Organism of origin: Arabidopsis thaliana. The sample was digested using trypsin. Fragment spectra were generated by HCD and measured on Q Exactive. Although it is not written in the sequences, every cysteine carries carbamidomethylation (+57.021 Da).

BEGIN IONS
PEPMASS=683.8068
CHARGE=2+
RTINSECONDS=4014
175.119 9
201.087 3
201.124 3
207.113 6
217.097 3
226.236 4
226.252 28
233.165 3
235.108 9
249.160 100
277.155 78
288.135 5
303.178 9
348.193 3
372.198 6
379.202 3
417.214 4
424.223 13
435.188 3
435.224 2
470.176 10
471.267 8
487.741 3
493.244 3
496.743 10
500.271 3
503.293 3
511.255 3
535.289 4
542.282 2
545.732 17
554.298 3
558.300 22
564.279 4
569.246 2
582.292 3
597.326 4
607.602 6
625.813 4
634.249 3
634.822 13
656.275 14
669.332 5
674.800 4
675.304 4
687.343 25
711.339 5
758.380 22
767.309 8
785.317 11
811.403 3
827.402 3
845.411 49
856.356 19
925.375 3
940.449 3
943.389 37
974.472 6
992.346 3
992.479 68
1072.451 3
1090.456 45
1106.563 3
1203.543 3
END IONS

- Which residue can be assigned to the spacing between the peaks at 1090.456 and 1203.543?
  The gap is 113.087, which matches leucine or isoleucine (L/I), residue mass 113.084.

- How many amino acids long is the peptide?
  Number of residues: 11.

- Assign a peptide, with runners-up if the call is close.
  * YLFSAESVS(ph)QR [0.99]

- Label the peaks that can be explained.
  175.119 [y1], 303.178 [y2], 470.176 [y3], 569.246 [y4], 656.275 [y5], 785.317 [y6], 856.356 [y7], 943.389 [y8], 1090.456 [y9], 545.732 [y9++], 1203.543 [y10], 277.155 [b2], 424.223 [b3], 511.255 [b4], 582.292 [b5], 711.339 [b6], 372.198 [y3-H3PO4], 471.267 [y4-H3PO4], 558.300 [y5-H3PO4], 687.343 [y6-H3PO4], 767.309 [y6-H2O], 758.380 [y7-H3PO4], 845.411 [y8-H3PO4], 925.375 [y8-H2O], 992.479 [y9-H3PO4], 1072.451 [y9-H2O], 496.743 [y9-H3PO4++], 493.244 [b4-H2O], 564.279 [b5-H2O], 249.160 [a2], 554.298 [a5], 634.822 [parent-H3PO4++], 674.800 [parent-H2O++], 201.087 [internal AE], 207.113 [internal FS-CO], 217.097 [internal FS-H2O], 235.108 [internal FS], 348.193 [internal LFS], 435.188 [internal FSAE], 675.304 [parent-H2O++ iso1]